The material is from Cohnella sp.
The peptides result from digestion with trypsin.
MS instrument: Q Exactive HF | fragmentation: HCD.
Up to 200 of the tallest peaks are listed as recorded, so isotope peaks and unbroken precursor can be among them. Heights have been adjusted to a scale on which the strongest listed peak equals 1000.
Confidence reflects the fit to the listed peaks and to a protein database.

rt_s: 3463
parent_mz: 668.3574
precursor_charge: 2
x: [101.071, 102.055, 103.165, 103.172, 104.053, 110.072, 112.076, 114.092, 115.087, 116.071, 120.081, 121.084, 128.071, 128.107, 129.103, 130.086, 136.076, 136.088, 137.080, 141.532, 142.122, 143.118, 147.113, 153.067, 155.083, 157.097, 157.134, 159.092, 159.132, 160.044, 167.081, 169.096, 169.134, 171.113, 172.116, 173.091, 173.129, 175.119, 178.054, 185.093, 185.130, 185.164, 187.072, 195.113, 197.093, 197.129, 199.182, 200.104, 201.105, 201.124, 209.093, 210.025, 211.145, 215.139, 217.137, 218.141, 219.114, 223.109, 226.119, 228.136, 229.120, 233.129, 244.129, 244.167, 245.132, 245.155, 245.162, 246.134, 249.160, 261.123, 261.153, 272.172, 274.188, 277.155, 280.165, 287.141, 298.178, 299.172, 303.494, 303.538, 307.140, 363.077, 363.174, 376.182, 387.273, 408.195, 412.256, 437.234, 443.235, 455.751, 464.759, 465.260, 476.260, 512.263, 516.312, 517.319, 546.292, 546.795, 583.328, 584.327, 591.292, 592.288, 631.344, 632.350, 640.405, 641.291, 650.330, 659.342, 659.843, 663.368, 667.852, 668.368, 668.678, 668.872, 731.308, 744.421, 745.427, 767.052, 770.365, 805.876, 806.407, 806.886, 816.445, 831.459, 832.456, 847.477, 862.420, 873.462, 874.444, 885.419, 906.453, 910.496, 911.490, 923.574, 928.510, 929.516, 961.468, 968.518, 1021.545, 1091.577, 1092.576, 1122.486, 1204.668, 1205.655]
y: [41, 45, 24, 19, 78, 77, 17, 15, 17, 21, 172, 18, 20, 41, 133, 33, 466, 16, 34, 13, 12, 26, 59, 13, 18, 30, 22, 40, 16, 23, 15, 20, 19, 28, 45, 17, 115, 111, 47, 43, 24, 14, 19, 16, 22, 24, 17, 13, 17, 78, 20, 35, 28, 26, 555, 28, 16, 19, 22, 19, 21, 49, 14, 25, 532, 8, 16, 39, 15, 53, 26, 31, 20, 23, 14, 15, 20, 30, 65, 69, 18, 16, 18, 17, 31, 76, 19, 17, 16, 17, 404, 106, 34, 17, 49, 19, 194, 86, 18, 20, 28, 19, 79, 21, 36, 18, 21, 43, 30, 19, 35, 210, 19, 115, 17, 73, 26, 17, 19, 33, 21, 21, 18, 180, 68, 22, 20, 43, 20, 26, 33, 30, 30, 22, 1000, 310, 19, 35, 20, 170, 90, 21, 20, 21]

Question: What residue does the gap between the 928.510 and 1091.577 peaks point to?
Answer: The spacing of 163.067 matches tyrosine (Y), whose residue mass is 163.063.

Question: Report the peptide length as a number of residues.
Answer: 11 amino acid residues.

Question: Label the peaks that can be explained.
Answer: {"928.510": "y8", "217.137": "a2", "245.132": "b2", "136.076": "imm Y", "464.759": "y8 2+", "929.516": "y8 13C", "546.292": "y9 2+", "831.459": "y7", "1091.577": "y9", "173.129": "int SI-CO", "175.119": "y1", "465.260": "y8 2+ 13C", "1092.576": "y9 13C", "546.795": "y9 2+ 13C", "631.344": "y5", "104.053": "imm M", "201.124": "int SI", "408.195": "b3", "744.421": "y6", "832.456": "y7 13C", "261.123": "int YP", "233.129": "int YP-CO", "516.312": "y4", "102.055": "imm E", "659.342": "p-H2O 2+", "185.093": "int PS", "246.134": "b2 13C", "137.080": "imm Y 13C", "387.273": "y3", "910.496": "y8-H2O", "157.097": "int PS-CO", "659.843": "p-H2O 2+ 13C", "218.141": "a2 13C", "745.427": "y6 13C", "277.155": "int LY", "632.350": "y5 13C", "229.120": "int ID", "298.178": "int PSI", "274.188": "y2", "1204.668": "y10", "592.288": "b5", "517.319": "y4 13C", "455.751": "y8-H2O 2+", "249.160": "int LY-CO", "167.081": "int PS-H2O", "280.165": "int PSI-H2O"}

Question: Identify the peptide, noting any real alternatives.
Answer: MLYPSIDELVR - 0.99

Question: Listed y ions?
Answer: y1, y2, y3, y4, y5, y6, y7, y8, y9 and y10.

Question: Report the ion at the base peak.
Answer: The peak at m/z 928.510 is the ion y8, which here means the last 8 residues (PSIDELVR), charge 1+.